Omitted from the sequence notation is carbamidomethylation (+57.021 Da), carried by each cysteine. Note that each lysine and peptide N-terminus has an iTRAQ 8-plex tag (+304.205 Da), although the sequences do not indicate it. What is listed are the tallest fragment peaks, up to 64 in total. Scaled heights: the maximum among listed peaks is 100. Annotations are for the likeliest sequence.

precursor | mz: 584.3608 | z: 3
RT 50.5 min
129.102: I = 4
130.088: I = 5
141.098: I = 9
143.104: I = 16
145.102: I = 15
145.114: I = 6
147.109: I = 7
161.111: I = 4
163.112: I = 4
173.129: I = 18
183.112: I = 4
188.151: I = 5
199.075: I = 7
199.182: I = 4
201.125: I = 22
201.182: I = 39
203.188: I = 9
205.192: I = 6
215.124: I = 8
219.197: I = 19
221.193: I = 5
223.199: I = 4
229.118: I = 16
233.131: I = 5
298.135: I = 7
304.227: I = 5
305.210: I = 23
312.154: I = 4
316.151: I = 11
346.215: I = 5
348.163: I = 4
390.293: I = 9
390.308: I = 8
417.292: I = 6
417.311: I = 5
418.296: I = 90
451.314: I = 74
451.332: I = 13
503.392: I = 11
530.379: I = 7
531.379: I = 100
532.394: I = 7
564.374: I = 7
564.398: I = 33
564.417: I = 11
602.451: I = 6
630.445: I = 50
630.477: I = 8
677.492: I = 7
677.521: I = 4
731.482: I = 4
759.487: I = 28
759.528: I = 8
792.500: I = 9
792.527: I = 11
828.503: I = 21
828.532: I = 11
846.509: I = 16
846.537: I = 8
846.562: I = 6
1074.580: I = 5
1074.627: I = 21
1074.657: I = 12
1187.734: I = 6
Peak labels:
m/z 451.314: y1
m/z 564.398: y2
m/z 677.492: y3
m/z 792.500: y4
m/z 418.296: b1
m/z 531.379: b2
m/z 630.445: b3
m/z 759.487: b4
m/z 846.509: b5
m/z 1074.627: b7
m/z 828.503: b5-H2O
m/z 390.293: a1
m/z 503.392: a2
m/z 602.451: a3
m/z 229.118: int(VE)
m/z 298.135: int(VES-H2O)
m/z 316.151: int(VES)
m/z 305.210: tag ion
Ranking:
- ILVESIDLIK: 0.99
Molecular formula: C67[13C]14H143N17[15N]2O22; Calculated mass: 1750.1065 Da; Share of listed intensity explained: 58%; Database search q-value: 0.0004; Taxon: Arachis hypogaea; Neutral mass: 1750.061 Da; Order not shown by the fragments: none

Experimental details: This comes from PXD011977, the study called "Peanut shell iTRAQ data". Species sampled: Arachis hypogaea. The sample: run type: fraction series; material: shell; extract: high-pH reversed-phase peptide fraction; itraq channels: mixed treatment conditions. The enzyme used for digestion was trypsin. Mass spectrometer: TripleTOF 5600.